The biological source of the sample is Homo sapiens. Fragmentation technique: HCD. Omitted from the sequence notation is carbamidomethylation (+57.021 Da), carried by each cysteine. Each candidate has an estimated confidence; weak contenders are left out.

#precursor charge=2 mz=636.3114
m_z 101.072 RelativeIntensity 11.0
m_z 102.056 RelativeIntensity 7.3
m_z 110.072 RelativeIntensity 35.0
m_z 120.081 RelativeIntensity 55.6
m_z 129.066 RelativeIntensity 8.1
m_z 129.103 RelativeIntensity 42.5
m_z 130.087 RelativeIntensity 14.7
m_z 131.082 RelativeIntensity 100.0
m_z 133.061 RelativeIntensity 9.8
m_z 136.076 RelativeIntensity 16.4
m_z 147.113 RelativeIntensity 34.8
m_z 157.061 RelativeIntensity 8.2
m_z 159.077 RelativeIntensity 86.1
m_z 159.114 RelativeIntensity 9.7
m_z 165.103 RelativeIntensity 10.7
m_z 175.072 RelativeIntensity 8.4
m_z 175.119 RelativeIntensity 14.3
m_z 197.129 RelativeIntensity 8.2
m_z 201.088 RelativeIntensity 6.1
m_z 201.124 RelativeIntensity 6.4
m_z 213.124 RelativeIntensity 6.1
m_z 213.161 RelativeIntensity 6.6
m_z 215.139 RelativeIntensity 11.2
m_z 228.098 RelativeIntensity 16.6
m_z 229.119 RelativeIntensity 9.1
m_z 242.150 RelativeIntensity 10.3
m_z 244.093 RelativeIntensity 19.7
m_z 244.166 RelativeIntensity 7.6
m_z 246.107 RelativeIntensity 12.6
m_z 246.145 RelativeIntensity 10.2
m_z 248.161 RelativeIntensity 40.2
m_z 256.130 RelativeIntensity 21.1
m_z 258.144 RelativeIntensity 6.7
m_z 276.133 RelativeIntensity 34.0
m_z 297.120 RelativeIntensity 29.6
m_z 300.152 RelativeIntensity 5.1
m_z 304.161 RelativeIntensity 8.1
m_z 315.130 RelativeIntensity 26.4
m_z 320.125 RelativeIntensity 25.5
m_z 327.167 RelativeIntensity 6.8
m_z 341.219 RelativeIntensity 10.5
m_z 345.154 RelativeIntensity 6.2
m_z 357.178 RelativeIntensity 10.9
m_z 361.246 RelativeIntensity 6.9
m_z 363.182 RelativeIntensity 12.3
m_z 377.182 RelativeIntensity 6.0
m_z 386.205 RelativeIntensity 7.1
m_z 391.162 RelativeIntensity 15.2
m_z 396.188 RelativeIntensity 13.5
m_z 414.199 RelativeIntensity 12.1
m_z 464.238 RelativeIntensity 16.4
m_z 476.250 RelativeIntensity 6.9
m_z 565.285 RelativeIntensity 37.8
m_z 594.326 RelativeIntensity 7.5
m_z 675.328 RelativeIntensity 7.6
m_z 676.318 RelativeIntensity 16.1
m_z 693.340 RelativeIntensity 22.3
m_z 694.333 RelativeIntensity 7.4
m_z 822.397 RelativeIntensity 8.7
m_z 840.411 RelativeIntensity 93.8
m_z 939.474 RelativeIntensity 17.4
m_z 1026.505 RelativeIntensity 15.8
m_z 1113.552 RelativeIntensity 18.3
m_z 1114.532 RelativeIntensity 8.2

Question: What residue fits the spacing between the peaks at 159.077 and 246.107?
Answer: The distance between the peaks is 87.030, which fits the residue mass of serine (S), 87.032.

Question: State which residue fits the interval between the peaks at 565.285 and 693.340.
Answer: The distance between the peaks is 128.055, which fits the residue mass of glutamine (Q), 128.059.

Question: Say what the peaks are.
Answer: 147.113 (y1) | 248.161 (y2) | 363.182 (y3) | 464.238 (y4) | 565.285 (y5) | 693.340 (y6) | 840.411 (y7) | 939.474 (y8) | 1026.505 (y9) | 1113.552 (y10) | 159.077 (b2) | 246.107 (b3) | 129.103 (y1-H2O) | 130.087 (y1-NH3) | 675.328 (y6-H2O) | 676.318 (y6-NH3) | 822.397 (y7-H2O) | 228.098 (b3-H2O) | 315.130 (b4-H2O) | 414.199 (b5-H2O) | 131.082 (a2) | 157.061 (int. SS-H2O) | 175.072 (int. SS) | 276.133 (int. FQ) | 377.182 (int. FQT) | 476.250 (int. VFQT) | 101.072 (immonium Q) | 120.081 (immonium F)

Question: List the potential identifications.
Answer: SASSVFQTTDTK
Confidence: 99%

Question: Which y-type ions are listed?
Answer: y1, y2, y3, y4, y5, y6, y7, y8, y9 and y10.